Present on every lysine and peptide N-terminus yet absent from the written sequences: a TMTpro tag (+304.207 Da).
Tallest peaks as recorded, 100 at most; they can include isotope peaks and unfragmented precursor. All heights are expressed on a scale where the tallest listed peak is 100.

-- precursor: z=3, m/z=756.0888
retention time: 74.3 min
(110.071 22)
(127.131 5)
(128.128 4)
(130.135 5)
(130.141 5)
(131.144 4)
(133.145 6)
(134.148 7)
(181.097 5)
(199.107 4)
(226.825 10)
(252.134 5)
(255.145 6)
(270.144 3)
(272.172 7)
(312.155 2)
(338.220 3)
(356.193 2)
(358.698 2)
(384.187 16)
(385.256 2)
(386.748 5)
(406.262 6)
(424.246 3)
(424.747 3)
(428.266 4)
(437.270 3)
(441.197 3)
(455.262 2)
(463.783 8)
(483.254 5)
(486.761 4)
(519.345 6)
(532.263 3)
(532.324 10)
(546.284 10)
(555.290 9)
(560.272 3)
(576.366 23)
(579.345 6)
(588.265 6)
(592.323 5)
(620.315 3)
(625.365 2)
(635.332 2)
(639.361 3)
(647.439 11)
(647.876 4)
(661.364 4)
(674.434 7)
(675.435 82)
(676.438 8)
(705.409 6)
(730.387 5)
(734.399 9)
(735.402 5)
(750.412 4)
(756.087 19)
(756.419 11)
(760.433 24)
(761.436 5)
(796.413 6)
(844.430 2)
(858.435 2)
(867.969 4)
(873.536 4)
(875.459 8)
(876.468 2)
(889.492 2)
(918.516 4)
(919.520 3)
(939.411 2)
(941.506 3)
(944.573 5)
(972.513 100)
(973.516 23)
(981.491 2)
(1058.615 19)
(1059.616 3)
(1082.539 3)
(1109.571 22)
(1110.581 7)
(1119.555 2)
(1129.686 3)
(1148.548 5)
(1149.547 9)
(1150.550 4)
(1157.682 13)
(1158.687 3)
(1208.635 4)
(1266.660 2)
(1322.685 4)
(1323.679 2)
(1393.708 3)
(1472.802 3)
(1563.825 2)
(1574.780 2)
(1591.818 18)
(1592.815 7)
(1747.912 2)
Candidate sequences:
  TIGVPTANVHPDVEFIPR, probability 99%
PTMs: only the fixed ones; Molecular formula: C97[13C]7H165N25[15N]2O29; Calculated mass: 2265.2442 Da; Precursor mass error: +0.2 ppm; Intensity explained: 82%; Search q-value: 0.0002; Protein match: Riboflavin biosynthesis protein (ribC, Q6MMW6); Position in protein: 203-220; Order not fixed by the main ion series: P5-T6, P17-R18
Ion assignments: 110.071 is immonium H | 127.131 is reporter | 128.128 is reporter | 130.135 is reporter | 130.141 is reporter | 131.144 is reporter | 133.145 is reporter | 134.148 is reporter | 181.097 is PT-H2O internal | 199.107 is PT internal | 252.134 is PTA-H2O internal | 255.145 is y2-NH3 | 270.144 is PTA internal | 272.172 is y2 | 312.155 is PDV internal | 384.187 is PTAN internal | 385.256 is y3 | 406.262 is b1 | 441.197 is PDVE internal | 483.254 is PTANV internal | 486.761 is y8^2 | 519.345 is b2 | 532.324 is y4 | 546.284 is y9-H2O^2 | 555.290 is y9^2 | 576.366 is b3 | 588.265 is PDVEF internal | 620.315 is PTANVH internal | 639.361 is b10-NH3^2 | 647.439 is a4 | 647.876 is b10^2 | 661.364 is y5 | 675.435 is b4 | 676.438 is b4 isotope | 750.412 is p-NH3^3 | 756.087 is p^3 | 756.419 is p^3 isotope | 760.433 is y6 | 761.436 is y6 isotope | 796.413 is y14^2 | 858.435 is y7-NH3 | 867.969 is b14^2 | 873.536 is b6 | 875.459 is y7 | 876.468 is y7 isotope | 941.506 is b15^2 | 944.573 is b7 | 972.513 is y8 | 973.516 is y8 isotope | 1058.615 is b8 | 1059.616 is b8 isotope | 1109.571 is y9 | 1110.581 is y9 isotope | 1129.686 is a9 | 1157.682 is b9 | 1158.687 is b9 isotope | 1208.635 is y10 | 1322.685 is y11 | 1323.679 is y11 isotope | 1393.708 is y12 | 1574.780 is y14-NH3 | 1591.818 is y14 | 1592.815 is y14 isotope | 1747.912 is y16
Likely also present: ASEIPSIAITHNPDVFPR/3 at m/z 756.75, with 592.323 is b3 | 705.409 is b4 | 730.387 is y6 | 844.430 is y7 | 889.492 is b6 | 981.491 is y8 | 1082.539 is y9 | 1266.660 is y11 | 1563.825 is y14

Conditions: The sample was prepared from Bdellovibrio bacteriovorus HD100. Sample conditions: strain: HD100 and K-12 MG1655; material: cell pellet; genotype: wild type; medium: Ca/HEPES buffer. The protease here was trypsin. Instrument for these spectra: Orbitrap Fusion Lumos.